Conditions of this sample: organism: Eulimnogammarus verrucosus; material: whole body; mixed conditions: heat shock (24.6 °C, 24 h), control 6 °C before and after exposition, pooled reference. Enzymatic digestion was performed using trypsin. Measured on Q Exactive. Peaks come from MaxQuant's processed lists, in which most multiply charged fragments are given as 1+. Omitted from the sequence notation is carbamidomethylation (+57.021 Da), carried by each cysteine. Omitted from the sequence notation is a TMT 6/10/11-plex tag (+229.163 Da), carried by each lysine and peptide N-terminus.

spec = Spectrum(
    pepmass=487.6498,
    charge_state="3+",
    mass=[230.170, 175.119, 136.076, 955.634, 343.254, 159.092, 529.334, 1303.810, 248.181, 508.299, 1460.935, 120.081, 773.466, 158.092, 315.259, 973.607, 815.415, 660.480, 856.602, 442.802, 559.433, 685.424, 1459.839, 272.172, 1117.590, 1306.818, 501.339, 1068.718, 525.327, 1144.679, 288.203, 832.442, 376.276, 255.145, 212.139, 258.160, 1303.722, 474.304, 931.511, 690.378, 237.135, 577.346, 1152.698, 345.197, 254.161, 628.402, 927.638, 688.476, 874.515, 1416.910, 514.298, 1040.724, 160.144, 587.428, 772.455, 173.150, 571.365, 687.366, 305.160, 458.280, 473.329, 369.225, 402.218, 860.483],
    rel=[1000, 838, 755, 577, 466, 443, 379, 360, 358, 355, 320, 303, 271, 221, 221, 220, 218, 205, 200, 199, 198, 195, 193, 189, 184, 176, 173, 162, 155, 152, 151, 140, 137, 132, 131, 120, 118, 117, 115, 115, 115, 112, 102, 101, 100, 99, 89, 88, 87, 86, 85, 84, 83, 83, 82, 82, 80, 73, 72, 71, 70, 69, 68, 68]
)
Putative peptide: KTPVAIAFR
Probability correct: 0.99
Mods: only the fixed ones
Chemical formula: C63[13C]8H119N15[15N]2O15
Backbone bonds with an ion: 6 of 8
Measured neutral mass: 1459.928 Da
Residues the ladder does not order: P3-V4, A7-F8
Peaks accounted for:
  230.170 cleaved tag
  175.119 y1
  955.634 b5
  1460.935 parent
  120.081 imm. F
  773.466 y7
  158.092 y1-NH3
  660.480 a2
  442.802 b4 2+
  559.433 a1
  1068.718 b6
  577.346 y5
  927.638 a5
  688.476 b2
  874.515 y8
  1040.724 a6
  587.428 b1
  305.160 y2-NH3